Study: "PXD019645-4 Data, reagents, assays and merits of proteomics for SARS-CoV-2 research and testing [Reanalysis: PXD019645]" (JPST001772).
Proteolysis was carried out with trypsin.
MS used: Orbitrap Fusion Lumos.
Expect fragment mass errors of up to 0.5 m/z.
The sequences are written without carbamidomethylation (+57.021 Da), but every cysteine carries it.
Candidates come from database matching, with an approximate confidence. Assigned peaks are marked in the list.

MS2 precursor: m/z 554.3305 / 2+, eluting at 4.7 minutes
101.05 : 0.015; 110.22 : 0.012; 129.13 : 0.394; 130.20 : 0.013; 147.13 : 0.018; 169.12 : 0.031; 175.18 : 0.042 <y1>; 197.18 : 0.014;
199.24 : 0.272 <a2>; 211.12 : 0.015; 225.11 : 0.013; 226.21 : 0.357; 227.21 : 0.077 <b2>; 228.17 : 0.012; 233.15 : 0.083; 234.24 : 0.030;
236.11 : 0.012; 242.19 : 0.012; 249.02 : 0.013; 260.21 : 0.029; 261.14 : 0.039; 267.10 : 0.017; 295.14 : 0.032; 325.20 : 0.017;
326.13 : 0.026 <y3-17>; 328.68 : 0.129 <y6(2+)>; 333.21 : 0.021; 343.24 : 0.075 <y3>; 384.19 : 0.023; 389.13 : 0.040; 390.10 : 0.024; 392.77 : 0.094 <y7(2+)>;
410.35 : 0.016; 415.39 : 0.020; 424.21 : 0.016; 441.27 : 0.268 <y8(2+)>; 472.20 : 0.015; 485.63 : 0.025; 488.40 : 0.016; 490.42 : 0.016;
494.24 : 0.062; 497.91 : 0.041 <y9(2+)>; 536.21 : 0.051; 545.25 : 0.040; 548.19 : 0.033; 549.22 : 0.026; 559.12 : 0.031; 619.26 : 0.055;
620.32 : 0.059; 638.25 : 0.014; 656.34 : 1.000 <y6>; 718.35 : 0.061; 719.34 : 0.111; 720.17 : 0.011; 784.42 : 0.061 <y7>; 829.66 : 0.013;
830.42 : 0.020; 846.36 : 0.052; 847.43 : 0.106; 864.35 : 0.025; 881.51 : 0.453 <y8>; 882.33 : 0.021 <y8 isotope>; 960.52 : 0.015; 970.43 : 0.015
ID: IIPKPSEPAR (99%)
Mass error: +1.5 ppm | Explained intensity: 54% | Bond coverage: 6 of 9 | Neutral mass: 1106.646 Da